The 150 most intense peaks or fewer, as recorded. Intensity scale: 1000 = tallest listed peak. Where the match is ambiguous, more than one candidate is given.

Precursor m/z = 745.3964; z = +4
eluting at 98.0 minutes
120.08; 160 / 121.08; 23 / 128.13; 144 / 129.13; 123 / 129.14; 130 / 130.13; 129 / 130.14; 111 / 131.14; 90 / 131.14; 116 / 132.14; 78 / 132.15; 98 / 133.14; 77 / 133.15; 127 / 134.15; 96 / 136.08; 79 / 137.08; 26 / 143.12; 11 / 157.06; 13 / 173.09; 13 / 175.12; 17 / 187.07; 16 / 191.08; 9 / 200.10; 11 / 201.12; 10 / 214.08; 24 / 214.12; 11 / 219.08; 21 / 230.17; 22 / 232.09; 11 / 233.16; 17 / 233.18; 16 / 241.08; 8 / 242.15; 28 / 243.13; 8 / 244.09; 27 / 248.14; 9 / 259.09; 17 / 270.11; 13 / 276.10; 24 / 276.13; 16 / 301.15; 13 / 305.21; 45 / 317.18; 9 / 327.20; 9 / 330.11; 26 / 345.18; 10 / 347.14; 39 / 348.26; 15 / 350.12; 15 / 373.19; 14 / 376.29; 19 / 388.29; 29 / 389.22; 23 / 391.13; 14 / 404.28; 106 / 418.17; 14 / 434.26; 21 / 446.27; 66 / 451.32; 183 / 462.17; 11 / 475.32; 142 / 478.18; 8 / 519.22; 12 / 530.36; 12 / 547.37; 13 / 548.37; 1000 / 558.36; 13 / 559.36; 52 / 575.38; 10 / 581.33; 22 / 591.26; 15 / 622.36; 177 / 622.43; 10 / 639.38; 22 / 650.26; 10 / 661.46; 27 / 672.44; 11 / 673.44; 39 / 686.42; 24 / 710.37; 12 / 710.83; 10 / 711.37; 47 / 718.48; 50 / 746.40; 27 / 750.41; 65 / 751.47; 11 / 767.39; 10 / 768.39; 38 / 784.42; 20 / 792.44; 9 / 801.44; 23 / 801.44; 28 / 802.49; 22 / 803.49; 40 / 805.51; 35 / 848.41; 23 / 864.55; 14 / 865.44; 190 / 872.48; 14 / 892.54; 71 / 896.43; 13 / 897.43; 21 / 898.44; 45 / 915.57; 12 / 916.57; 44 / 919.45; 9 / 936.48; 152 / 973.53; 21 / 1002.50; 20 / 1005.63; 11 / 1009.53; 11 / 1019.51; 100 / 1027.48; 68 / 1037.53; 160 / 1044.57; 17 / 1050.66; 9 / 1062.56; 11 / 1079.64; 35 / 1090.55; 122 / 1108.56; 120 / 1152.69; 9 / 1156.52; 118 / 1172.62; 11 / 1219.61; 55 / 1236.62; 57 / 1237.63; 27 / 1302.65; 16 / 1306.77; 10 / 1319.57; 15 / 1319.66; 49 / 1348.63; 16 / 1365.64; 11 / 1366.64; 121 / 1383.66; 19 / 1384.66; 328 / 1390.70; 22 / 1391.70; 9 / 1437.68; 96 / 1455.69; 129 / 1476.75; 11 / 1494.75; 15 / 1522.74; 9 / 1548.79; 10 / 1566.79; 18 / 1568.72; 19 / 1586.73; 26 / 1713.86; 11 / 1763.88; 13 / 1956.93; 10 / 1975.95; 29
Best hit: (tmtpro)-VAM(ox)QDATAQM(ox)AMLQFISSGLPK(tmtpro), probability 0.75; (tmtpro)-VAM(ox)QDATAQMAM(ox)LQFISSGLPK(tmtpro), probability 0.20
The site of the modification is ambiguous.
Protein match: Aconitate hydratase, mitochondrial (Aco2, Q9ER34)
Location: 96-117
Organism: Rattus norvegicus
Peak assignments (first sequence):
548.37  y2
865.44  b5
451.32  y1
622.36  b3
120.08  imm(F)
1037.53  b7
936.48  b6
128.13  tag reporter
475.32  b2
129.14  tag reporter
130.13  tag reporter
133.15  tag reporter
129.13  tag reporter
1090.55  b8-H2O
1108.56  b8
131.14  tag reporter
130.14  tag reporter
404.28  b1
1019.51  b7-H2O
132.15  tag reporter
134.15  tag reporter
131.14  tag reporter
132.14  tag reporter
133.14  tag reporter
892.54  y6
750.41  b4
1236.62  b9
718.48  y4
1319.66  b10-CH4SO
305.21  cleaved tag
347.14  internal AM(ox)Q
805.51  y5
801.44  b5-CH4SO
242.15  internal LQ
1237.63  b9 isotope
661.46  y3
244.09  internal QD
214.08  internal SSG-H2O
276.10  internal M(ox)Q
686.42  b4-CH4SO
848.41  b5-NH3
389.22  internal LQF
121.08  imm(F) isotope
1390.70  b11-CH4SO
973.53  b7-CH4SO
219.08  internal AM(ox)
1383.66  b10
1568.72  b12-NH3
376.29  a1
1044.57  b8-CH4SO
187.07  internal DA
276.13  internal QF
350.12  internal M(ox)AM
872.48  b6-CH4SO
373.19  internal MLQ
418.17  internal AQM(ox)A
391.13  internal M(ox)QD
558.36  b3-CH4SO
173.09  internal AT
301.15  internal TAQ
530.36  y2-H2O
1009.53  a7
1172.62  b9-CH4SO
232.09  internal SSG
200.10  internal AQ
1365.64  b10-H2O
462.17  internal AM(ox)QD
1005.63  y7
201.12  internal IS
345.18  internal ISSG
1956.93  b15-NH3
191.08  internal AM(ox)-CO
919.45  b6-NH3
248.14  internal QF-CO
1391.70  b11-CH4SO isotope
1152.69  y8
478.18  internal QM(ox)AM
Apparently also in the isolation window: (tmtpro)-EFEGEEEYLEILGITR (3+), giving y1 175.12, y4 446.27, y5 559.36, b2 581.33, y6 672.44, b4 767.39, b5 896.43

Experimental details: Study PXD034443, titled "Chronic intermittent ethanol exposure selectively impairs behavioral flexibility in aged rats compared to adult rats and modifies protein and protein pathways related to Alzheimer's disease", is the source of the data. The sample originates from Rattus norvegicus. Sample details: material: hippocampus; time: aged (70 weeks old at start); tmt mix: ethanol gavage and water gavage rats; fraction: 14. enzyme=trypsin. MS used: Q Exactive HF.